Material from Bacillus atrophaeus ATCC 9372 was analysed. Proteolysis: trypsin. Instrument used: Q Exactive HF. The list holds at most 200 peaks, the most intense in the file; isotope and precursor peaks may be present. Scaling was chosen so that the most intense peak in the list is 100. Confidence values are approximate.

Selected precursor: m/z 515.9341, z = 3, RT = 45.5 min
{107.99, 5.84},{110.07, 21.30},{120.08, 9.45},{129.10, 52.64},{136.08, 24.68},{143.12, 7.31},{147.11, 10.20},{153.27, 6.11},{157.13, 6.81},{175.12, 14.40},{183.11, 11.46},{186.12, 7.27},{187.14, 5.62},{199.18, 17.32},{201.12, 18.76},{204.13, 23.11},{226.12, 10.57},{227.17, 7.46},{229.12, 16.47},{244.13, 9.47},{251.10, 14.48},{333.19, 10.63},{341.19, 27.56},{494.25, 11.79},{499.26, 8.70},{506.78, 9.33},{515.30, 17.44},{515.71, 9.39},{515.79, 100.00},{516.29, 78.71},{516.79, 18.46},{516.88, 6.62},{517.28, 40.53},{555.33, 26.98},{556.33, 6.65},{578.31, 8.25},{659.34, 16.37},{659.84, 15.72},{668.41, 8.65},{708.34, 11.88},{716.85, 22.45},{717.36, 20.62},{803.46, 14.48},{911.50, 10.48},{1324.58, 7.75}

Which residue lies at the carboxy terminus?
The residue is lysine (K).

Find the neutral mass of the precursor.
1544.780 Da, i.e. (m/z − 1.00728) × 3.

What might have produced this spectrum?
  IDYDKNEITLHGK: 99%

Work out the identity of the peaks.
129.10 (y1-H2O) | 341.19 (y3) | 555.33 (y5) | 136.08 (imm. Y) | 204.13 (y2) | 716.85 (y12++) | 110.07 (imm. H) | 717.36 (y12++ isotope) | 201.12 (a2) | 229.12 (b2) | 659.34 (y11++) | 659.84 (y11++ isotope) | 708.34 (y12-NH3++) | 911.50 (y8) | 147.11 (y1) | 244.13 (DK internal) | 668.41 (y6) | 186.12 (y2-H2O) | 556.33 (y5 isotope)

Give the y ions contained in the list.
y1, y2, y3, y5, y6, y8, y11 and y12.

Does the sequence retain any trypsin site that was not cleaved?
missed=1; after K5.

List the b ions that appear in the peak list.
b2.